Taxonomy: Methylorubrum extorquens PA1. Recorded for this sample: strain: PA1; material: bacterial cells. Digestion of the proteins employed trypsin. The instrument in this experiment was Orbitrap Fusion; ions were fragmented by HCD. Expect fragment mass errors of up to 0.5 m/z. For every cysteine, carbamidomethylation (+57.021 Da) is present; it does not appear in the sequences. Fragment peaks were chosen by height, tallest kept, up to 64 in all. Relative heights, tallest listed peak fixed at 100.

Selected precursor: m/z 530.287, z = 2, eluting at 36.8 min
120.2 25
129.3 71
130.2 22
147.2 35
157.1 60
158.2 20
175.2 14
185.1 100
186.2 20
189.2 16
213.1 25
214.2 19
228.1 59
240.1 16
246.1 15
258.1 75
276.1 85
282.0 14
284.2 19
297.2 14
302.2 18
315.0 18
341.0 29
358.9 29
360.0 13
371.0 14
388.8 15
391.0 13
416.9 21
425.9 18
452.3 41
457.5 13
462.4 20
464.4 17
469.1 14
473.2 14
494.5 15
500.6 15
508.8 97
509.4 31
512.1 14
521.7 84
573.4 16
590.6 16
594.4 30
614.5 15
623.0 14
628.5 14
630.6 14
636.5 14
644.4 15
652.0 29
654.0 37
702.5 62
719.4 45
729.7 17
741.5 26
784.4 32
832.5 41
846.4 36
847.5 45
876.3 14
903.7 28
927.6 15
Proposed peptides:
* (carb)-LALEKADEK - 85%
Formula: C45H78N12O17
Calculated monoisotopic mass: 1058.5608 Da
Cleavages seen: 7 of 8
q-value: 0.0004
Order not fixed by the main ion series: E4-K5
Annotation: 276.1 (y2) | 521.7 (precursor-H2O++) | 129.3 (a1 or y1-H2O) | 157.1 (b1) | 228.1 (b2) | 719.4 (y6) | 452.3 (y8++ or b4-H2O) | 832.5 (y7) | 147.2 (y1) | 784.4 (b7) | 416.9 (y7++) | 462.4 (y4) | 391.0 (y3)